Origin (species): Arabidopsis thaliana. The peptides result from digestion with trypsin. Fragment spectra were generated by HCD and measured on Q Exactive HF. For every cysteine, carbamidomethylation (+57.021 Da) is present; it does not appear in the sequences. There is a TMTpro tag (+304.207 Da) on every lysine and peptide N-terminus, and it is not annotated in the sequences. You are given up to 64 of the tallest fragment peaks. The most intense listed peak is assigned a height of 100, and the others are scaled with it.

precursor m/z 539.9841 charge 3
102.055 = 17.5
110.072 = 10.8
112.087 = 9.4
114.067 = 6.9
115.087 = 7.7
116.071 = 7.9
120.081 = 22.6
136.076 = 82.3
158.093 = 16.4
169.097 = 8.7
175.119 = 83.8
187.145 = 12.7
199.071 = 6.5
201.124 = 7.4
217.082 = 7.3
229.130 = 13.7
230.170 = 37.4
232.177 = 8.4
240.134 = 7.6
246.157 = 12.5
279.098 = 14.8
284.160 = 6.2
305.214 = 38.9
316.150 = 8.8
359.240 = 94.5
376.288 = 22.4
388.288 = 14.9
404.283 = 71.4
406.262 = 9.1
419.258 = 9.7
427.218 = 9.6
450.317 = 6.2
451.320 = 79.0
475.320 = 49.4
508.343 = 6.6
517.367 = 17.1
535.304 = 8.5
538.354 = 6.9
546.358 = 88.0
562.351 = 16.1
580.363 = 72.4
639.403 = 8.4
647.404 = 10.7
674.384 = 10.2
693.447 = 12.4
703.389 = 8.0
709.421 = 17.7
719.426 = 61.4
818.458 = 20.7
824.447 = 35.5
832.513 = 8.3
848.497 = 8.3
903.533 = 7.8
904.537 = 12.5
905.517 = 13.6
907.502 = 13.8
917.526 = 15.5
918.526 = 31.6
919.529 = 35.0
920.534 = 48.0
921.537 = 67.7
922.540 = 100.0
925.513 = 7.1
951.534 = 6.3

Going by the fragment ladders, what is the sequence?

At charge 3+, a precursor m/z of 539.9841 gives a neutral mass of 1616.930 Da.

In the y series, reading runs from the C-terminus and begins at water plus a proton (19.018):
y1 451.320: +432.302 = K(+304.21)
y2 580.363: +129.043 = E
y3 693.447: +113.084 = L/I
Taking the last y ion from MH+ leaves 924.49 = an open gap

b ions: N-terminus first, starting mass one proton (1.007):
b1 404.283: +403.276 = V with the terminal +304.21
b2 475.320: +71.037 = A
b3 546.358: +71.038 = A
b4 709.421: +163.063 = Y
b5 824.447: +115.026 = D

Given the precursor mass, the b ion at 824.447 and the y ion at 693.447 break bonds that are 101.05 apart: T

Spectrum assigned to VAAYDTIEK (calc. 1616.927 Da). The ladders do not distinguish L from I.

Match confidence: 0.99
Ion assignments: 451.32 is y1 | 580.36 is y2 | 693.45 is y3 | 404.28 is b1 | 475.32 is b2 | 546.36 is b3 | 709.42 is b4 | 824.45 is b5 | 562.35 is y2-H2O | 376.29 is a1 | 102.06 is imm E | 136.08 is imm Y | 305.21 is cleaved tag